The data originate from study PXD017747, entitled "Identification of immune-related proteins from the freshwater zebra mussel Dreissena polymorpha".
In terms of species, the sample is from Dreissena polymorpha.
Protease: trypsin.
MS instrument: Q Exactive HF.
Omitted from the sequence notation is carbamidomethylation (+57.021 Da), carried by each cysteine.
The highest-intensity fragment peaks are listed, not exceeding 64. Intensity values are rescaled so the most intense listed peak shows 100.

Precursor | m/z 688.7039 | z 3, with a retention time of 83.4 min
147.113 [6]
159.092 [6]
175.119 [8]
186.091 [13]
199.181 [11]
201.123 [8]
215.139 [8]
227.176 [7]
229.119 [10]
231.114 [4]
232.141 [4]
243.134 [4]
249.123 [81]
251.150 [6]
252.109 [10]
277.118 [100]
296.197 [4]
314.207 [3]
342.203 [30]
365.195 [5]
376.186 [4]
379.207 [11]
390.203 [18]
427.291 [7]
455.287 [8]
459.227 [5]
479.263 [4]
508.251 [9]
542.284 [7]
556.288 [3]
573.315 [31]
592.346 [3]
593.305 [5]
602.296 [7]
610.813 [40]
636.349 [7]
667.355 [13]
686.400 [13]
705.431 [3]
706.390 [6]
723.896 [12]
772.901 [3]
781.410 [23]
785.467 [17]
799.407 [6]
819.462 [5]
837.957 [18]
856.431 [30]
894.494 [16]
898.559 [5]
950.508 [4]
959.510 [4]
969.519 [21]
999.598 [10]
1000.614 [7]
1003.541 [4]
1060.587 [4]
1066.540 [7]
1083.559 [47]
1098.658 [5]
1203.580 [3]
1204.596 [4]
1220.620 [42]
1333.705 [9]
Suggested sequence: FELLDLIHNLGYKEFGR (99%)
Modifications: none; Chemical formula: C97H146N24O26; Calculated monoisotopic mass: 2063.0840 Da; Precursor mass error: +2.8 ppm; Share of listed intensity explained: 78%; Measured neutral mass: 2063.090 Da
Peaks accounted for:
mz,ion
175.119,y1
232.141,y2
379.207,y3
508.251,y4
636.349,y5
799.407,y6
856.431,y7
969.519,y8
1083.559,y9
542.284,y9++
1220.620,y10
610.813,y10++
1333.705,y11
667.355,y11++
723.896,y12++
781.410,y13++
837.957,y14++
894.494,y15++
277.118,b2
390.203,b3
1066.540,y9-NH3
602.296,y10-NH3++
772.901,y13-NH3++
950.508,y16-NH3++
249.123,a2
199.181,int(LL-CO)
201.123,int(LD-CO)
215.139,int(EL-CO)
227.176,int(LL)
229.119,int(LD)
243.134,int(EL)
251.150,int(IH)
252.109,int(HN)
342.203,int(LLD)
365.195,int(IHN)
455.287,int(LLDL)
479.263,int(DLIH)